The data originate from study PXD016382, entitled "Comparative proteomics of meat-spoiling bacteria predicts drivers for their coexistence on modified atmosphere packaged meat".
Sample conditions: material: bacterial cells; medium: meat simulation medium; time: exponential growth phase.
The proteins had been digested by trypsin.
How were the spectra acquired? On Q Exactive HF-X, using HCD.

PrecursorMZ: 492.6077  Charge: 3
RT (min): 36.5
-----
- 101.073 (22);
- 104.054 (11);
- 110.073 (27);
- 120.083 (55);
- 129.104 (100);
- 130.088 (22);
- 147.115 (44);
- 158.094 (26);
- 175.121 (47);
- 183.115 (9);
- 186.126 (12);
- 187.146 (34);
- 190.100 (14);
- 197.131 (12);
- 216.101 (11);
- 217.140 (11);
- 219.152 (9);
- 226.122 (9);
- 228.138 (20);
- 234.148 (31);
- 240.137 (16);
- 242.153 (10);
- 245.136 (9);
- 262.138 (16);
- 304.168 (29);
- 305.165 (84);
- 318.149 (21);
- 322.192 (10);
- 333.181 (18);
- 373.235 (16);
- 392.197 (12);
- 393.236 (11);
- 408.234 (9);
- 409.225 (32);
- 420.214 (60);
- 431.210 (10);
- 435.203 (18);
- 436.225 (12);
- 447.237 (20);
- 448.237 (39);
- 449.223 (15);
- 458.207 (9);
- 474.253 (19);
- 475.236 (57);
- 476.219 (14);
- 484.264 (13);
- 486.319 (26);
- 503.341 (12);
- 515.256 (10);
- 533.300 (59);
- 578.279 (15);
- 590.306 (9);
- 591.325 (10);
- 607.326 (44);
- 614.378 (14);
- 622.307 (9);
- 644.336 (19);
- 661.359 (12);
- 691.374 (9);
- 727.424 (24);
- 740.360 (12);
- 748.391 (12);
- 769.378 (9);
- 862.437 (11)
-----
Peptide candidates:
- KLMLQNSQLSADK 0.99
Modified residues: none
Elemental formula: C62H110N18O21S
Bond coverage: 9 of 12
Residues the ladder does not order: K1-M3, A11-D12
Peak labels: immonium Q (101.07); immonium M (104.05); y1-H2O (129.10); y1-NH3 (130.09); y1 (147.12); y3 (333.18); b3 (373.24); b7^2 (408.23); y4 (420.21); int(QNSQ) (458.21); b4 (486.32); y5 (533.30); b5 (614.38); y6-NH3 (644.34); y6 (661.36); y7 (748.39); y8 (862.44)